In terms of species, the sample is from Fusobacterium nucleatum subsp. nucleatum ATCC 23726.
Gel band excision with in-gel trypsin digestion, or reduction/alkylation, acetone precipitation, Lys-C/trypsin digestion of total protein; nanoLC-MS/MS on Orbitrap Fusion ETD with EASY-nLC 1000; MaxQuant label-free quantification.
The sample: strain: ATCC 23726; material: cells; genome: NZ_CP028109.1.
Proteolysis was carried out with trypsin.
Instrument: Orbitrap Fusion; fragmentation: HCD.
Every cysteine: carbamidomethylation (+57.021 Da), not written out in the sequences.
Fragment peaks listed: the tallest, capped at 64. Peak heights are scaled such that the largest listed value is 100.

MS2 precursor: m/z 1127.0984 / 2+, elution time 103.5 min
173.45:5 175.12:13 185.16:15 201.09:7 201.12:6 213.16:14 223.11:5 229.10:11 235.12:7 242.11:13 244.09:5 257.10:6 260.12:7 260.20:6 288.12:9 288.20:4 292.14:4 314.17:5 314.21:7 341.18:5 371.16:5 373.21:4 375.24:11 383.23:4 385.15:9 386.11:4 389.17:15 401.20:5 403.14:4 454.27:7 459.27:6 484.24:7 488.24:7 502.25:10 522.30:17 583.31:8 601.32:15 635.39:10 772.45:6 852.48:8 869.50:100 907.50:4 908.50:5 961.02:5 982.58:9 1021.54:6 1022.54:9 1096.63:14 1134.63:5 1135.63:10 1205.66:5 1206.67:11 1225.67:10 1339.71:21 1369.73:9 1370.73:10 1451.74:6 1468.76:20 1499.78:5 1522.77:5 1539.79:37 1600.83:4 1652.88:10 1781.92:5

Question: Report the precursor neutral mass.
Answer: 2252.182 Da, the result of (m/z minus 1.00728) times 2.

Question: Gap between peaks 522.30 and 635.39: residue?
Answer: A difference of 113.09 is observed; it matches leucine or isoleucine (L/I), residue mass 113.08.

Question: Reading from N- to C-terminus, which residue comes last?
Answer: Arginine, written R.

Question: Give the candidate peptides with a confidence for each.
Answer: IVTSAEIAENENIPHLFSIR
Estimated probability: 99%

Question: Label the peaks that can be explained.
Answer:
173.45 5 n/a
175.12 13 y1
185.16 15 a2
201.09 7 internal AE
201.12 6 internal VT
213.16 14 b2
223.11 5 n/a
229.10 11 n/a
235.12 7 internal PH
242.11 13 n/a
244.09 5 internal EN
257.10 6 n/a
260.12 7 n/a
260.20 6 n/a
288.12 9 internal SAE
288.20 4 y2
292.14 4 n/a
314.17 5 internal AEI
314.21 7 b3
341.18 5 n/a
371.16 5 n/a
373.21 4 n/a
375.24 11 y3
383.23 4 b4-H2O
385.15 9 n/a
386.11 4 n/a
389.17 15 internal TSAE
401.20 5 internal SAEI
403.14 4 n/a
454.27 7 b5-H2O
459.27 6 n/a
484.24 7 n/a
488.24 7 n/a
502.25 10 n/a
522.30 17 y4
583.31 8 b6-H2O
601.32 15 b6
635.39 10 y5
772.45 6 y6
852.48 8 y7-NH3
869.50 100 y7
907.50 4 n/a
908.50 5 n/a
961.02 5 n/a
982.58 9 y8
1021.54 6 n/a
1022.54 9 n/a
1096.63 14 y9
1134.63 5 n/a
1135.63 10 n/a
1205.66 5 n/a
1206.67 11 n/a
1225.67 10 y10
1339.71 21 y11
1369.73 9 n/a
1370.73 10 n/a
1451.74 6 y12-NH3
1468.76 20 y12
1499.78 5 n/a
1522.77 5 y13-NH3
1539.79 37 y13
1600.83 4 n/a
1652.88 10 y14
1781.92 5 y15
Apparently also in the isolation window: TASYNDTEYALNSFTLGGGIR [z=2] - b3 (260.12), y5 (459.27), y9 (907.50), y10 (1021.54), y11 (1134.63), y12 (1205.66)